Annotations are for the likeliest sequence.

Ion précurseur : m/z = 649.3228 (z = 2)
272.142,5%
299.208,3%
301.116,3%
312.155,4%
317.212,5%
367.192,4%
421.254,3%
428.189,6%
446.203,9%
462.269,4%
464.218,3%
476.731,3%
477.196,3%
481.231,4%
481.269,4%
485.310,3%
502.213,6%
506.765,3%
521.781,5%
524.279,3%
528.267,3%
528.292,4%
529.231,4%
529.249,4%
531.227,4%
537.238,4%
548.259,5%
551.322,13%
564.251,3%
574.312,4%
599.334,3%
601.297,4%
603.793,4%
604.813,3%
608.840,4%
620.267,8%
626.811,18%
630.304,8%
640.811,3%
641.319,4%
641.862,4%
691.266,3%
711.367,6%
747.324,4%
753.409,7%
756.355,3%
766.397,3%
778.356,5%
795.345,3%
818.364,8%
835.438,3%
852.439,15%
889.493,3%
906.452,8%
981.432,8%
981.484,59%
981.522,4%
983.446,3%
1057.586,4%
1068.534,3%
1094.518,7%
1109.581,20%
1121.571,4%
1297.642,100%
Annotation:
ion	m/z
y3-H2O+	299.208
y3+	317.212
y7-H2O++	367.192
b3-H2O+	428.189
b3+	446.203
y4-H2O+	462.269
b4-H2O+	529.249
y5+	551.322
precursor-NH3++	640.811
precursor-NH3++ iso1	641.319
b6+	747.324
b7+	818.364
y8+	852.439
b8+	981.432
y9+	981.484
b9+	1094.518
y10+	1109.581
precursor+	1297.642
Best candidate: [+57.0215]-MKETAEAYLGK, leaning, 65%; or M[+57.0215]KETAEAYLGK, doubtful, 20%
The site of the modification is ambiguous.
Taxon: Mus musculus | Precursor neutral mass: 1296.631 Da

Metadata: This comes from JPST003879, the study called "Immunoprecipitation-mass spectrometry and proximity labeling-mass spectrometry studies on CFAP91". Biological source: Mus musculus. The sample: method: nanoLC-MS/MS, timsTOF Pro. For digestion, trypsin was used.